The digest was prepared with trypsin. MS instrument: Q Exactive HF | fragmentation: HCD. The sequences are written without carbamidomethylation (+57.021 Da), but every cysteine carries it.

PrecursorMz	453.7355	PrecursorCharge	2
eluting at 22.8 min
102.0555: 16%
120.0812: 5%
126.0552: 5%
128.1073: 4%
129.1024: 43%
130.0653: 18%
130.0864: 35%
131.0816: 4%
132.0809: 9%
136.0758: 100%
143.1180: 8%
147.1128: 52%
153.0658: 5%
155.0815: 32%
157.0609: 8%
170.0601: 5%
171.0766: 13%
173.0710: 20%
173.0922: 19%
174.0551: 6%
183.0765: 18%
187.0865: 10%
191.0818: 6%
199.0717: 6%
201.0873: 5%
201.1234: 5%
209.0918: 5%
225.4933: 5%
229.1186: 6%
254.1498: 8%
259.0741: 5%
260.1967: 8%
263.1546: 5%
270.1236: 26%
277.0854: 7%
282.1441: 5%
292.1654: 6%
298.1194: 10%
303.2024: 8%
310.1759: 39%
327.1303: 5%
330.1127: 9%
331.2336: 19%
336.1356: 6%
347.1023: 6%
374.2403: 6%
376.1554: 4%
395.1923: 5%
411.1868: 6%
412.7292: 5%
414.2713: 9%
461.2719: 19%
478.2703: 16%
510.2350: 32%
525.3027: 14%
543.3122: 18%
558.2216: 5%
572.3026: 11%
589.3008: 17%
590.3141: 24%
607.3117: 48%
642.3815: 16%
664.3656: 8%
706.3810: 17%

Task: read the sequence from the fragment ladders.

The precursor appears at m/z 453.7355 with charge 2+; its neutral mass is 905.456 Da.

y ions, from the C-terminus, starting at water plus a proton (19.018):
y1 147.1128: +128.0950 = K
y2 260.1967: +113.0839 = L/I
y3 331.2336: +71.0369 = A
y4 478.2703: +147.0367 = M(+15.99)
y5 607.3117: +129.0414 = E
y6 706.3810: +99.0693 = V
Subtracting the last y ion from MH+: 200.08 = possibly A + E (order not shown)

Partial sequence: [gap 200.08]VEM(ox)ALK. L stands for leucine or isoleucine, which have the same mass.

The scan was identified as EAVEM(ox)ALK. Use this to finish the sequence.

200.08: EA, 200.080 by calculation
Total: 905.453 Da calculated, 905.456 Da from the precursor.

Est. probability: 0.99
Assigned peaks: y(1) at 147.1128, y(5) at 607.3117, y(1)-H2O at 129.1024, y(1)-NH3 at 130.0864, a(2) at 173.0922, y(3) at 331.2336, y(5)-CH4SO at 543.3122, b(2)-H2O at 183.0765, y(6) at 706.3810, y(5)-H2O at 589.3008, a(1) at 102.0555, y(4) at 478.2703, y(6)-CH4SO at 642.3815, y(4)-CH4SO at 414.2713, y(2) at 260.1967, b(4)-H2O at 411.1868, b(2) at 201.0873, b(5)-H2O at 558.2216, b(3)-H2O at 282.1441, int(VEM(ox)) at 376.1554
Further peaks fit a co-eluting peptide: EWESAGVK (2+), giving y(3) at 303.2024, y(4) at 374.2403, y(5) at 461.2719, y(6) at 590.3141